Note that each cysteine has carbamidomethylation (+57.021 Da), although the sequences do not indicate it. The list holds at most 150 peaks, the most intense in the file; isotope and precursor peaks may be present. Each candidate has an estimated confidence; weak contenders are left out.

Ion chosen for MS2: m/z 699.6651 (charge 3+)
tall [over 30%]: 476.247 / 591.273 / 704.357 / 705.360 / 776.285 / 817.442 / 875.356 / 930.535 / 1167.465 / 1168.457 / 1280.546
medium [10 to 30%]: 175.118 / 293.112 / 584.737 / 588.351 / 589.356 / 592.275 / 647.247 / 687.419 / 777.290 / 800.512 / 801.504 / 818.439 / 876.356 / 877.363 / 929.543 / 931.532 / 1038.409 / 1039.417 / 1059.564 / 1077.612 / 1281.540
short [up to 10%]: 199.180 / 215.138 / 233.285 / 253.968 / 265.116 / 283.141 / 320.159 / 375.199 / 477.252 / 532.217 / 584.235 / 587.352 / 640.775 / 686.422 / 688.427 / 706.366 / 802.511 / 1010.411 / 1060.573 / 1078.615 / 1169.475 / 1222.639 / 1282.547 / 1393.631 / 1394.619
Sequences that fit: no confident match
Neutral mass: 2095.973 Da

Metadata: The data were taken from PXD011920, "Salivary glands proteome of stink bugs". Comparative proteomics of salivary glands from two phytophagous stink bugs, the invasive brown marmorated stink bug and the native southern green stink bug, to characterise salivary proteins potentially involved in plant-insect interactions. Salivary glands were dissected from mature females of each species and analysed by LC-MS/MS. Sample details: material: salivary glands (mature females); extract: soluble protein, trypsin digest. Protease for the digest: trypsin. Instrument: Q Exactive Plus.